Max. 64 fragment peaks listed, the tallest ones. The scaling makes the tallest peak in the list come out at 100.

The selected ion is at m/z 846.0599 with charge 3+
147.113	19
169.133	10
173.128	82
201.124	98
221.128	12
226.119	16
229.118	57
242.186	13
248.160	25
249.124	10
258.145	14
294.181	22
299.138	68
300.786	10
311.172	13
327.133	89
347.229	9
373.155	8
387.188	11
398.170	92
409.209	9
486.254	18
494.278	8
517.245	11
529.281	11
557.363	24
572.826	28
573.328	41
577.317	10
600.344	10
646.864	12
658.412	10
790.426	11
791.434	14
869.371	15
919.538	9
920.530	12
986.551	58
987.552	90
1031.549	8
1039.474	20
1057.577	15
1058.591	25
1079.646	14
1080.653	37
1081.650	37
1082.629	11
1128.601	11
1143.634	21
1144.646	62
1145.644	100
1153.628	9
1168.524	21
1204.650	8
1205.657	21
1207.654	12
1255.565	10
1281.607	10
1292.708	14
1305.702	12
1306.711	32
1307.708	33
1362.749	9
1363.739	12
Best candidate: TVLSANADHM(ox)AQIEGLMDDVDFK
ID confidence: 90%
Competing matches: -
Formula: C107H170N28O39S2; Calculated monoisotopic mass: 2535.1621 Da; Precursor mass error: -1.7 ppm; Matched intensity: 19%; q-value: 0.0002; From protein: Hypoxia up-regulated protein 1 (Hyou1, Q63617); Location: 318-340; Observed mass: 2535.158 Da; Order taken from the database: T1-V2, L3-Q12, G15-L16, M17-V20
Assigned peaks:
147.11 y1
294.18 y2
409.21 y3
869.37 y7
1039.47 y9
1168.52 y10
1281.61 y11
201.12 b2
1255.57 b12
173.13 a2
Probably co-isolated: VETGVLKPGM(ox)VVTFAPVNVTTEVK (3+, m/z 844.46): b2 229.12, b4 387.19, b5 486.25, y5 577.32, y7 790.43, y9 986.55, y11 1204.65, y12 1305.70

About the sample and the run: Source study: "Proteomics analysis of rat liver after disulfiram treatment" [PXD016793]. Species of origin: Rattus norvegicus. Recorded for this sample: strain: Sprague-Dawley; material: liver; treatment: none (standard diet alone); dose: 0 mg/kg body weight; medium: standard diet; time: 12 weeks. Protease: trypsin. Instrument and fragmentation method: Q Exactive, HCD.